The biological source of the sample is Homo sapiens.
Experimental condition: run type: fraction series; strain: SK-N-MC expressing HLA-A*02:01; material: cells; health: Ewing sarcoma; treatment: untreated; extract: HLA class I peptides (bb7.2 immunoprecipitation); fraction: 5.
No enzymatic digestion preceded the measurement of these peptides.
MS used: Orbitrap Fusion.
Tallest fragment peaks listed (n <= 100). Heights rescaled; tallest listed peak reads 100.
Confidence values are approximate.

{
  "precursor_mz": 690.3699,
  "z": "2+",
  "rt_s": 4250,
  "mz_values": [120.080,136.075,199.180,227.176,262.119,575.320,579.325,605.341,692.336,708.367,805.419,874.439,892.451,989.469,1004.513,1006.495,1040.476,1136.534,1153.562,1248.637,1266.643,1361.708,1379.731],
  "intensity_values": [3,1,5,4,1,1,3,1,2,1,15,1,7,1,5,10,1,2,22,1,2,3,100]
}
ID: ILFNSPEYQRL - 0.99
Modified residues: none | Elemental formula: C64H98N16O18 | Precursor mass error: +0.5 ppm | Backbone bonds with an ion: 8 of 10 | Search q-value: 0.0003 | Precursor neutral mass: 1378.725 Da | Order taken from the database: Y8-R10
Ion assignments: {"1379.731": "precursor", "1153.562": "y9", "805.419": "y6", "1006.495": "y8", "892.451": "y7", "199.180": "a2", "227.176": "b2", "120.080": "immonium F", "579.325": "y4", "1136.534": "y9-17", "1266.643": "y10", "575.320": "b5", "262.119": "internal FN", "874.439": "y7-18", "989.469": "y8-17", "708.367": "y5", "1248.637": "b10", "136.075": "immonium Y"}